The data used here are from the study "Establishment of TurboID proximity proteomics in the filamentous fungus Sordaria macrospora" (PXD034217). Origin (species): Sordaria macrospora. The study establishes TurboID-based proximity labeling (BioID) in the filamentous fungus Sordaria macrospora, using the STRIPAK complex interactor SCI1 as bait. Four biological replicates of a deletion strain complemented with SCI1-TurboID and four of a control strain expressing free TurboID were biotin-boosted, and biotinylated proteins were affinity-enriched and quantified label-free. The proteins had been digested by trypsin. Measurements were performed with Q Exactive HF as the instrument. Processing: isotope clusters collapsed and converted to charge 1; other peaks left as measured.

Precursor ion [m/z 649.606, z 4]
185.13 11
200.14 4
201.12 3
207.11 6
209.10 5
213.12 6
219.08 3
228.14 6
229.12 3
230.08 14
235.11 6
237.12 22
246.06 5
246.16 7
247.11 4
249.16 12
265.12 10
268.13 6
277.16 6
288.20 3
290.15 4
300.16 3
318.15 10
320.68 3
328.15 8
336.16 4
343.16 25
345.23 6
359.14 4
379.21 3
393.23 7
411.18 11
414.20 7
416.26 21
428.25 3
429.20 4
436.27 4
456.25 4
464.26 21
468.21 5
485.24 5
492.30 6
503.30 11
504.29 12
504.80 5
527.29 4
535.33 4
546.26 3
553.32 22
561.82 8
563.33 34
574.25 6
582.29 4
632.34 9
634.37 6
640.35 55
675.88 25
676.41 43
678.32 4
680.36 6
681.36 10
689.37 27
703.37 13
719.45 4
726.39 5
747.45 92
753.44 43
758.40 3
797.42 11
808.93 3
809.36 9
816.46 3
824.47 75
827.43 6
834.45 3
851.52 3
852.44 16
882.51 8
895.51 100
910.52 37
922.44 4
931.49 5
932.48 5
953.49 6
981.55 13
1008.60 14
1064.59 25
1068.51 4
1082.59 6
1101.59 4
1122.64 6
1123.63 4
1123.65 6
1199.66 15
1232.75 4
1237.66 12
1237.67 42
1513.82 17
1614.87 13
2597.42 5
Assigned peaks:
  246.16 y2+ +AR
  345.23 y3+ +V
  416.26 y4+ +A
  553.32 y5+ +H
  277.16 y5++
  640.35 y6+ +S
  320.68 y6++
  753.44 y7+ +L
  824.47 y8+ +A
  895.51 y9+ +A
  1008.60 y10+ +L
  504.80 y10++
  1122.64 y11+ +N
  561.82 y11++
  1237.67 y12+ +D
  675.88 y13++ +I
  1513.82 y14+ +Y
  1614.87 y15+ +T
  185.13 b2+ +AL
  393.23 b4+ +AH
  464.26 b5+ +A
  563.33 b6+ +V
  747.45 b8+ +LA
  910.52 b9+ +Y
  981.55 b10+ +A
  1082.59 b11+ +T
  834.45 y16-H2O++
  1064.59 b11-H2O+
  436.27 a5+
  719.45 a8+
  200.14 internal NL-CO
  201.12 internal LS
  207.11 internal AY-CO
  209.10 internal AH
  228.14 internal NL
  229.12 internal ID
  230.08 internal DN
  235.11 internal AY
  237.12 internal TY-CO
  247.11 internal TY-H2O
  265.12 internal TY
  318.15 internal YAT-H2O
  336.16 internal YAT
  343.16 internal IDN
  379.21 internal AHAV
  414.20 internal DNLA
  456.25 internal IDNL
  1123.65 y11+ isotope
First choice: ALAHAVLAYATYIDNLAALSHAVAR (prob. 99%)
Share of listed intensity explained: 69%; Bond coverage: 20 of 24; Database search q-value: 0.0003; From protein: nitric oxide dioxygenase (SMACR_05696, A0A8S8ZP45); Residues: 57-81; Neutral mass: 2594.395 Da